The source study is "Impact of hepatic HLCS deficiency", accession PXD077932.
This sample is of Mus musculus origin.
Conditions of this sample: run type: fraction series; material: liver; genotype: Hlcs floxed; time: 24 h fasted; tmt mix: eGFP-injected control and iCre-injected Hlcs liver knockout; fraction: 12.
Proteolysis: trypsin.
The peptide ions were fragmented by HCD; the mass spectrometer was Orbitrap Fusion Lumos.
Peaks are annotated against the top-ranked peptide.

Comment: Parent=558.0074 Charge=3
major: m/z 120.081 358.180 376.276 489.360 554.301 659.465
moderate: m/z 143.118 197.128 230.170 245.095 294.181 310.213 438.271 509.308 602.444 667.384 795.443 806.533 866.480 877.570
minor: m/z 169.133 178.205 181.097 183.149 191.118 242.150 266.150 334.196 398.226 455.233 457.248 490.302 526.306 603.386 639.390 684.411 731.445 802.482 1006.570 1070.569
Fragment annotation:
376.276	y1
489.360	y2
602.444	y3
659.465	y4
806.533	y5
877.570	y6
245.095	b2
358.180	b3
455.233	b4
554.301	b5
667.384	b6
795.443	b7
866.480	b8
1070.569	b10
181.097	b2-CH4SO
294.181	b3-CH4SO
490.302	b5-CH4SO
603.386	b6-CH4SO
731.445	b7-CH4SO
802.482	b8-CH4SO
1006.570	b10-CH4SO
526.306	a5
639.390	a6
169.133	internal PV-CO
197.128	internal PV
242.150	internal IQ
310.213	internal IPV
438.271	internal PVIQ
509.308	internal PVIQA
120.081	imm(F)
230.170	intact tag
Shortlist:
1. M(+15.99)PIPVIQAFGILK(+229.16), 98%
Molecular formula: C77[13C]4H135N16[15N]O18S
Calculated monoisotopic mass: 1670.9996 Da
Bond coverage: 11 of 12
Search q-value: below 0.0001
Protein match: Fumarate hydratase, mitochondrial (Fh, P97807)
Protein's organism: Mus musculus
Order not fixed by the main ion series: M1-P2